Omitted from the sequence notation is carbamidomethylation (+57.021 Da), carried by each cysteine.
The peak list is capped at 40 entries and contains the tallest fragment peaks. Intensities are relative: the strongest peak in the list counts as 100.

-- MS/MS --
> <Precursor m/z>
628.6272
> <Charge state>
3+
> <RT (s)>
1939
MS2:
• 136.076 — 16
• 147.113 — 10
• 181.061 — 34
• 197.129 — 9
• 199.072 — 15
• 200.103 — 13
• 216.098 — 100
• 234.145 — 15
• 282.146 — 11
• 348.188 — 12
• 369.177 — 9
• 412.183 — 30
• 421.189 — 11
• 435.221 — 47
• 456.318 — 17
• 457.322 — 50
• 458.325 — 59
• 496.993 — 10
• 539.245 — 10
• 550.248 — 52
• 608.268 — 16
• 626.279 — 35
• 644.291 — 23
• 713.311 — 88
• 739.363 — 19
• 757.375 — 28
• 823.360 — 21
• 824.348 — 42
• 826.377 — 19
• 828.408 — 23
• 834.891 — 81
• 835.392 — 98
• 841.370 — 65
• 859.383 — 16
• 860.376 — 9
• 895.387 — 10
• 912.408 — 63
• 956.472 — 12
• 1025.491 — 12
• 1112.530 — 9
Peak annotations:
147.113 y1+ +K
234.145 y2+ +S
348.188 y3+ +N
435.221 y4+ +S
550.248 y5+ +D
713.311 y6+ +Y
841.370 y7+ +Q
421.189 y7++
912.408 y8+ +A
1025.491 y9+ +L
1112.530 y10+ +S
834.891 y16++
216.098 b2+ +SQ
859.383 b9+
823.360 y7-H2O+
824.348 y7-NH3+
412.183 y7-H2O++
895.387 y8-NH3+
826.377 y16-NH3++
199.072 b2-NH3+
200.103 int AQ
282.146 int PPS
369.177 int PPSS
136.076 Imm-Y
835.392 y16++ 13C
Candidate: SQPPSSSTSLAQYDSNSK
Confidence: 99%
Theoretical neutral mass: 1882.8545 Da; Error: +2.8 ppm; Protein's organism: Homo sapiens; Measured neutral mass: 1882.860 Da; Stretches of unproven order: S1-Q2, P3-T8

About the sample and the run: Sample organism: Homo sapiens. The technique used to fragment the peptides was HCD.